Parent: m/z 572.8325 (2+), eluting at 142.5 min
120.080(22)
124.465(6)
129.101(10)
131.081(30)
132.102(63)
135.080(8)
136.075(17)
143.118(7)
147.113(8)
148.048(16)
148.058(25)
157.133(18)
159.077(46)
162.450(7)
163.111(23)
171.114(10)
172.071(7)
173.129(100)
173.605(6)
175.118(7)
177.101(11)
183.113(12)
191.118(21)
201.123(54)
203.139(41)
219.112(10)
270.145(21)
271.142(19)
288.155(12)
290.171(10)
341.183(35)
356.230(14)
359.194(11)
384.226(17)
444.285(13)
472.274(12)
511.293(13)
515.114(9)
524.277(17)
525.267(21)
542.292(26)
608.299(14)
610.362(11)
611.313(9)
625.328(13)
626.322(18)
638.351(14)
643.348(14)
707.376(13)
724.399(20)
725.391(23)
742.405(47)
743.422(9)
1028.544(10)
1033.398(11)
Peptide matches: {"SLSALGNVISAL": "99%"}
Mods: none
Mass error: +0.4 ppm
Precursor neutral mass: 1143.650 Da
Peptide ends: one end was not made by the enzyme
Explained peaks: 131.081: internal SA-CO, 132.102: y1, 143.118: internal LG-CO, 159.077: internal SA, 171.114: internal LG, 172.071: internal GN, 173.129: a2, 183.113: b2-H2O, 201.123: b2, 203.139: y2, 270.145: b3-H2O, 271.142: internal GNV, 288.155: b3, 290.171: y3, 341.183: b4-H2O, 359.194: b4, 384.226: internal LGNV, 444.285: a5, 472.274: b5, 511.293: b6-H2O, 625.328: b7-H2O, 626.322: b7-NH3, 643.348: b7, 724.399: b8-H2O, 725.391: b8-NH3, 742.405: b8

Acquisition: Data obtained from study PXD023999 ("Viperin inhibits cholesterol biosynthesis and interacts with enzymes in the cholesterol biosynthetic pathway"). Organism of origin: Homo sapiens. Sample details: strain: HEK293T; material: cells; genotype: 3x-FLAG-viperin overexpression; treatment: anti-FLAG pull-down; extract: anti-FLAG immunoprecipitation. Protease: trypsin. Instrument: Orbitrap Fusion; fragmentation: HCD.